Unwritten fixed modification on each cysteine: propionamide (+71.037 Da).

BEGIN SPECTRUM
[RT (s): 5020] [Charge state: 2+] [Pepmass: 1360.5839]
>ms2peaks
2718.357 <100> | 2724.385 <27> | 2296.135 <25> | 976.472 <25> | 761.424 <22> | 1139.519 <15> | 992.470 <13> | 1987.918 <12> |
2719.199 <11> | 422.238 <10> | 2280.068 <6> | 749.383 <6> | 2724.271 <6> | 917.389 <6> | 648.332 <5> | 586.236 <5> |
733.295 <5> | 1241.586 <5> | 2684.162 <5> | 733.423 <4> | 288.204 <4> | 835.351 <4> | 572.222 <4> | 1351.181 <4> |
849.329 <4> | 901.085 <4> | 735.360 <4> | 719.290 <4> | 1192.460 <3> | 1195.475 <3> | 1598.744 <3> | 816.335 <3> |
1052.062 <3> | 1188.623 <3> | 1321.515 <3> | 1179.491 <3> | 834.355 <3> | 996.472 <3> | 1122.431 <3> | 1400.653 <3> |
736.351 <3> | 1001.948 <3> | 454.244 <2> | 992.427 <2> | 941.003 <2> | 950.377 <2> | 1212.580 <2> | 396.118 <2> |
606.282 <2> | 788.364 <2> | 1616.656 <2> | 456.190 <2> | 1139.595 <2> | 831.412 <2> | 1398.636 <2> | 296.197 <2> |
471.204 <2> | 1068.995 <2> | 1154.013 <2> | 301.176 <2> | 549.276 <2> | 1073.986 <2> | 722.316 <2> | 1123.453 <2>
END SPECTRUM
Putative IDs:
* [Acetyl]-ADEIDFTTGDAGASSTYPMQCSALR [0.90]
PTMs: acetylation on the N-terminus | Molecular formula: C113H174N30O44S2 | Precursor error: -7.7 ppm | Intensity explained: 19% | Backbone bonds with an ion: 8 of 24 | Protein: Eukaryotic translation initiation factor 5A-2 (EIF5A2, Q9GZV4) | Residues the ladder does not order: A1-I4, T8-G9, D10-T16, P18-A23, L24-R25
Assignments: 288.20 y2, 471.20 b4, 586.24 b5, 733.30 b6, 816.34 b7-H2O, 834.36 b7, 917.39 b8-H2O, 976.47 y8, 992.43 b9, 1139.52 y9, 1987.92 y19

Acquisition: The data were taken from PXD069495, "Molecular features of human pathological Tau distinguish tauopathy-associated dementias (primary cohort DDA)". The sample originates from Homo sapiens. The enzyme used for digestion was trypsin. Instrument of acquisition: timsTOF Pro.